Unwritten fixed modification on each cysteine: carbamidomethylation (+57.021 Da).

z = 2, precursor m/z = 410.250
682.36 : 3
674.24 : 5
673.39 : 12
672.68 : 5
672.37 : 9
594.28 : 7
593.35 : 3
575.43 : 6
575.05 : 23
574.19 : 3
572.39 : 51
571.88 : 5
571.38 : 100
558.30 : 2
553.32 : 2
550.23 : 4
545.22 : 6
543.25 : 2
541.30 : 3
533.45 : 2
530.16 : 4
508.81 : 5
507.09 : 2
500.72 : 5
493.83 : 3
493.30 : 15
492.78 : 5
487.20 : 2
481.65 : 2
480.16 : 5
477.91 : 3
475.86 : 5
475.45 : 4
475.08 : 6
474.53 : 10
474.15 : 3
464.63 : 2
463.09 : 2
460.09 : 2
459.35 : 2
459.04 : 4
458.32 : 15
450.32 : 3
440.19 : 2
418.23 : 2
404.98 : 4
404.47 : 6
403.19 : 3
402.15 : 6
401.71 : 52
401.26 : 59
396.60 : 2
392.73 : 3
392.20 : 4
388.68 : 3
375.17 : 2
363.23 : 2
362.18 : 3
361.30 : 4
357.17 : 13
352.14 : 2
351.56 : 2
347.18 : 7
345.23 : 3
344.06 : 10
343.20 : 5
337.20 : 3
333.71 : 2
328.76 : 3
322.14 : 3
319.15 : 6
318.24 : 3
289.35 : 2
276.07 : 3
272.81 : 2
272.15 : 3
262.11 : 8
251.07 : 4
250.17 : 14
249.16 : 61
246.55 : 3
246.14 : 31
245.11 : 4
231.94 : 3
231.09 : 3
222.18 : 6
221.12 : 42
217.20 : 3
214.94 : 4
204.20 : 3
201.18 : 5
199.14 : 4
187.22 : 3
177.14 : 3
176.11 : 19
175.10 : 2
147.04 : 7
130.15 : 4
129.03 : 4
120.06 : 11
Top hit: FTLTPIK
Confidence: 0.85
Could also be: other (prob. 0.15)
Modifications: none
Formula: C40H66N8O10
Bond coverage: 5 of 6
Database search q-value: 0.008
Protein's organism: Prymnesium parvum
Residues the ladder does not order: P5-I6
Ions assigned: y1 = 147.04, a2 = 221.12, b2-H2O = 231.09, b2 = 249.16, b3-H2O = 344.06, y3 = 357.17, p-H2O++ = 401.26, y4 = 458.32, y5-H2O = 553.32, y5 = 571.38, y6 = 672.37, b6 = 673.39, b6 isotope = 674.24

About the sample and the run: The sample is from Prymnesium parvum. Sample details: strain: 12B1; material: lyophilized cell pellet; extract: tryptic peptides (urea/SDS lysate). Cleavage enzyme: trypsin. The peptide ions were fragmented by CID; the mass spectrometer was Orbitrap Fusion. MS2 resolution: low (0.5 m/z tolerance).